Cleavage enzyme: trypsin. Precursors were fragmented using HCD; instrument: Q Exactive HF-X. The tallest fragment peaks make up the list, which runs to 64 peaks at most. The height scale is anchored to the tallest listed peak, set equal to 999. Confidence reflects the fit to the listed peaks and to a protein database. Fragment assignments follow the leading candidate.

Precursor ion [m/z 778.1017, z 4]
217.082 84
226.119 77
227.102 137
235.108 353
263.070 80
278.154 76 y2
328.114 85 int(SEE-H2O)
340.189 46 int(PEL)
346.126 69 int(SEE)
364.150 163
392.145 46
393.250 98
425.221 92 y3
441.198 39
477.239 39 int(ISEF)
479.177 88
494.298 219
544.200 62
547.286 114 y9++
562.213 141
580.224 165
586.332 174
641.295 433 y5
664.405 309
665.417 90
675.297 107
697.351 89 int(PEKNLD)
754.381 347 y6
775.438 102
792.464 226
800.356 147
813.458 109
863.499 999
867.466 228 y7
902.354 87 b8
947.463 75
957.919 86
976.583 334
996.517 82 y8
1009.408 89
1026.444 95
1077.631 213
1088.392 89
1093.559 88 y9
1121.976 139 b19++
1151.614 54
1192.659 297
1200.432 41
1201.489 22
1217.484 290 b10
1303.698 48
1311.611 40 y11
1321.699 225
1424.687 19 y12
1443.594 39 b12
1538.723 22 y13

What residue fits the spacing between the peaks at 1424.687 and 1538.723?
Taking the difference yields 114.036, in agreement with asparagine (N), residue mass 114.043.

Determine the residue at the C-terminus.
K (lysine).

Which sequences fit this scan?
GFSEEHNTWEPEKNLDCPELISEFMK
Chance of being right: 0.99
Probable co-eluting peptide: SFEDTIAQGITFVK/2 at m/z 778.40, with 235.108 b2 | 364.150 b3 | 393.250 y3 | 479.177 b4 | 494.298 y4 | 580.224 b5 | 664.405 y6 | 792.464 y7 | 863.499 y8 | 976.583 y9 | 1077.631 y10 | 1192.659 y11 | 1321.699 y12